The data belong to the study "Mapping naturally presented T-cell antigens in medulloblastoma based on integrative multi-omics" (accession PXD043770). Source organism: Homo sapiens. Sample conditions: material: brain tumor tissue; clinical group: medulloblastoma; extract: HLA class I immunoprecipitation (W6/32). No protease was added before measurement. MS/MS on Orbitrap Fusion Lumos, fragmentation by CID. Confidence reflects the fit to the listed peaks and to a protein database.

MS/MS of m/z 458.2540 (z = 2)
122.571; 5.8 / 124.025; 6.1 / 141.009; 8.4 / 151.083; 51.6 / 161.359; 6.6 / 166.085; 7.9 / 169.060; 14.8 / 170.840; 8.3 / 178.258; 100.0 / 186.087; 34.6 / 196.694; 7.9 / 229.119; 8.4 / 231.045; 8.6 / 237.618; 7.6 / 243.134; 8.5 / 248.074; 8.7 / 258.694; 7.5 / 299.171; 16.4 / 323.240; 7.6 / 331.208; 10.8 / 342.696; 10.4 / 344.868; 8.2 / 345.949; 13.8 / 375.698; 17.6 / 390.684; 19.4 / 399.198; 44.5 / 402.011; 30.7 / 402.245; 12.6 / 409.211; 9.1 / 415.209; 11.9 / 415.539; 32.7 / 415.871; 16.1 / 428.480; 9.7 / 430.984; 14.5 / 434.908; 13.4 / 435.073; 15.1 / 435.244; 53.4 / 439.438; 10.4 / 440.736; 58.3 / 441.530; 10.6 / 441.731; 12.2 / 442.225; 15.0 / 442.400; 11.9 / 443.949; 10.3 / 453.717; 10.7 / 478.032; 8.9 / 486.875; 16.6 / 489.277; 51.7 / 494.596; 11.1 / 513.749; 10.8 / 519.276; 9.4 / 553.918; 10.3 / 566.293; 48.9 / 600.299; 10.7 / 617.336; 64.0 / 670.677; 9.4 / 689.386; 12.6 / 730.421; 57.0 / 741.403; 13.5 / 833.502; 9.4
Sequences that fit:
* GQLQSARGV: high
Modifications: none | Elemental formula: C37H66N14O13 | Theoretical neutral mass: 914.4934 Da | Precursor mass error: +0.1 ppm | Intensity explained: 24% | Cleavages seen: 6 of 8 | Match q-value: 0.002 | Species: Homo sapiens | Observed mass: 914.493 Da
Labelled peaks: [(169.060, "b2-NH3"), (186.087, "b2"), (299.171, "b3"), (331.208, "y3"), (402.245, "y4"), (489.277, "y5"), (617.336, "y6"), (730.421, "y7"), (741.403, "b7")]